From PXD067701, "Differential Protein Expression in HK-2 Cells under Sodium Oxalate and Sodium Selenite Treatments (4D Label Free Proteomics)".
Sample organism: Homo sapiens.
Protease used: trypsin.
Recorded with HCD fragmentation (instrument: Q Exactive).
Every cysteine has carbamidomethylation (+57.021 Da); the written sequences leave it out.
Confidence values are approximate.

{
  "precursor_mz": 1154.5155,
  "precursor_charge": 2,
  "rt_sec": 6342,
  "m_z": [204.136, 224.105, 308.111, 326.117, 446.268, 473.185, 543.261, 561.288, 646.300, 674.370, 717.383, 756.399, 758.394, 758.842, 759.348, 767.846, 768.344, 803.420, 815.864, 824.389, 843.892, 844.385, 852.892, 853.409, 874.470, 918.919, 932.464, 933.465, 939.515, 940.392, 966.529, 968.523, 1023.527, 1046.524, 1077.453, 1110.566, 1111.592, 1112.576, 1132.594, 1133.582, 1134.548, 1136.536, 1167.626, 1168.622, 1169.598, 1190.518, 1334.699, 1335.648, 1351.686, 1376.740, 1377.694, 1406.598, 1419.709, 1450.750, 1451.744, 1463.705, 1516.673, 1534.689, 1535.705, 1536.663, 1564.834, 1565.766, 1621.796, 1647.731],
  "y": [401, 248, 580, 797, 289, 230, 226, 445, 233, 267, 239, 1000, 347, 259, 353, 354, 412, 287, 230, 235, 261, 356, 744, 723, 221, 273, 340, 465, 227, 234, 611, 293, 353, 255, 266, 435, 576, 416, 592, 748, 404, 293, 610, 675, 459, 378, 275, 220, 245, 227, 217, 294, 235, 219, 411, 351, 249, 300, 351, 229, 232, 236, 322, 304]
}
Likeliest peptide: EGSTHNWQHITDQIGMFCF (prob. 99%)
Molecular formula: C101H142N28O31S2
Theoretical neutral mass: 2306.9837 Da
Mass error: +14.2 ppm
Matched intensity: 29%
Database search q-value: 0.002
From protein: Aspartate aminotransferase, mitochondrial (GOT2, P00505)
Position in protein: 365-383
Protein's organism: Homo sapiens
Specificity: one end was not made by the enzyme
What each peak is: 326.117 (y2), 473.185 (y3), 646.300 (b11^2), 758.842 (b13-H2O^2), 759.348 (b13-H2O^2+i), 767.846 (b13^2), 768.344 (b13^2+i), 815.864 (b14-NH3^2), 824.389 (b14^2), 843.892 (b15-H2O^2), 844.385 (b15-NH3^2), 852.892 (b15^2), 940.392 (b8), 1077.453 (b9), 1190.518 (b10), 1406.598 (b12), 1516.673 (b13-H2O), 1534.689 (b13), 1535.705 (b13+i), 1647.731 (b14)